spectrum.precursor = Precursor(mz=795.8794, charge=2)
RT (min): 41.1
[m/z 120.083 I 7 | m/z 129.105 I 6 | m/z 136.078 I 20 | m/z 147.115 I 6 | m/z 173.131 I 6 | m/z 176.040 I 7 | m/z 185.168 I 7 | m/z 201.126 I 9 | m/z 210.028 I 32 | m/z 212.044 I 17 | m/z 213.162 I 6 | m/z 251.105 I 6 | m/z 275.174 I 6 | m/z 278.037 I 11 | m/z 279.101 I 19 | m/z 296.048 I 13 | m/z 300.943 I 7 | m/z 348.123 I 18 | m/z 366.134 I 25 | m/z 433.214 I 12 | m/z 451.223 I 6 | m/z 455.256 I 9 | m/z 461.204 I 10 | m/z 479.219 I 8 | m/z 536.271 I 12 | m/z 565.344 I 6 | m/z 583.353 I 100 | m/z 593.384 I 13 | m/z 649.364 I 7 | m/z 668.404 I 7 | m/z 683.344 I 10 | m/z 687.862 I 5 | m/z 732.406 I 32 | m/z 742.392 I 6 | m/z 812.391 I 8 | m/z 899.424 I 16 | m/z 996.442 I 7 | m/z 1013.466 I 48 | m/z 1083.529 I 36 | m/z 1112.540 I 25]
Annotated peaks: 147.12 [y1], 683.34 [y6], 812.39 [y7], 899.42 [y8], 1013.47 [y9], 1112.54 [y10], 279.10 [b2], 366.13 [b3], 479.22 [b4], 129.11 [y1-18], 996.44 [y9-17], 348.12 [b3-18], 251.11 [a2], 451.22 [a4], 120.08 [imm(F)], 136.08 [imm(Y)]
Candidate peptides: {"YDSLVNSESNTSFK": 0.99}
Molecular formula: C68H103N17O27 | Mass error: +14.6 ppm | Matched intensity: 38% | Backbone bonds with an ion: 8 of 13 | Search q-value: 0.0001 | Neutral mass: 1589.744 Da | Order not fixed by the main ion series: Y1-D2, S9-F13

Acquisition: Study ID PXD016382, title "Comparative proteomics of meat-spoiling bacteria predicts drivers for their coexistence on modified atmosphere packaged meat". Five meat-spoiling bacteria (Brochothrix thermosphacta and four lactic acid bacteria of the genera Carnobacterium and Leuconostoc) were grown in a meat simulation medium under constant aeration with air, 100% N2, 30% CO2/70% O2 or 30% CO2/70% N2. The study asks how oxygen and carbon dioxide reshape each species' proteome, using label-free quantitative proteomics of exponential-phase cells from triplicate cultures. Sample conditions: material: bacterial cells; medium: meat simulation medium; time: exponential growth phase. The digest was prepared with trypsin. Measured on Q Exactive HF-X (HCD).